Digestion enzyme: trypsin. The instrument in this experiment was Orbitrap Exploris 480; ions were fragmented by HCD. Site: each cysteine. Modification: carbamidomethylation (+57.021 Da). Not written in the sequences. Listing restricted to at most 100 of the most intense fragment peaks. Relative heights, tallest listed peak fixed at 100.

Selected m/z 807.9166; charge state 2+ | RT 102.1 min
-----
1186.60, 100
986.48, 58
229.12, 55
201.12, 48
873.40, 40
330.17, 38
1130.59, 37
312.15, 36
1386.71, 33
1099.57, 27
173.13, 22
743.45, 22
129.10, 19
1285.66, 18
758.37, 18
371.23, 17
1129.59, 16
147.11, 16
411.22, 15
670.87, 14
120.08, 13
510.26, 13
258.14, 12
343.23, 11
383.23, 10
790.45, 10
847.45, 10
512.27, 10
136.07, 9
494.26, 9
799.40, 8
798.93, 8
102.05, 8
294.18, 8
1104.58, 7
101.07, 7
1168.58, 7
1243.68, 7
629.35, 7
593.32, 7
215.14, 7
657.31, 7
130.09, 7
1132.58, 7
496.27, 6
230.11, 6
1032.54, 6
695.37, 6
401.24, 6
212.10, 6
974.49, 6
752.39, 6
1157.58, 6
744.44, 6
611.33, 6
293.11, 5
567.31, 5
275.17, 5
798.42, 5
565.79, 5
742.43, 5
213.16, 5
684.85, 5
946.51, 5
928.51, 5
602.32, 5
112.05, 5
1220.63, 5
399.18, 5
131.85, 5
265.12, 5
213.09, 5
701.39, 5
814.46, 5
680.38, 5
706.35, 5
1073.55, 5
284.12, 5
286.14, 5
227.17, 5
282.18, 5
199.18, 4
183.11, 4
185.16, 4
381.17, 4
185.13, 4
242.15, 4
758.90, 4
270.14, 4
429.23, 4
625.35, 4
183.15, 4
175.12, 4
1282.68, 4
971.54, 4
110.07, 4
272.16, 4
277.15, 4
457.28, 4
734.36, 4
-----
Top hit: VETVSLIDTFSEFK (99%)
Elemental formula: C74H115N15O25
Calculated mass: 1613.8189 Da
Error: -0.1 ppm
Protein match: Transcription termination/antitermination protein NusA (nusA, A0A3E4KRS6)
Residues: 5-18
Order not fixed by the main ion series: V1-E2, T9-F10, S11-E12
Ions assigned: imm. E (102.05); imm. F (120.08); y1-H2O (129.10); y1-NH3 (130.09); y1 (147.11); int(LI-CO) (199.18); a2 (201.12); int(LI) (227.17); b2 (229.12); y2-NH3 (277.15); y2 (294.18); b3-H2O (312.15); b3 (330.17); a4 (401.24); b4-H2O (411.22); b4 (429.23); y4 (510.26); b6 (629.35); y12-H2O^2 (684.85); b7 (742.43); y6 (758.37); p-NH3^2 (799.40); y7 (873.40); y8 (986.48); y9 (1099.57); y10-H2O (1168.58); y10 (1186.60); y11 (1285.66); y12 (1386.71)
Apparently also in the isolation window: ITGVIPVDLAVEQMK [z=2] - b2 (215.14); b3 (272.16); b4 (371.23); y9 (1032.54); y10 (1129.59)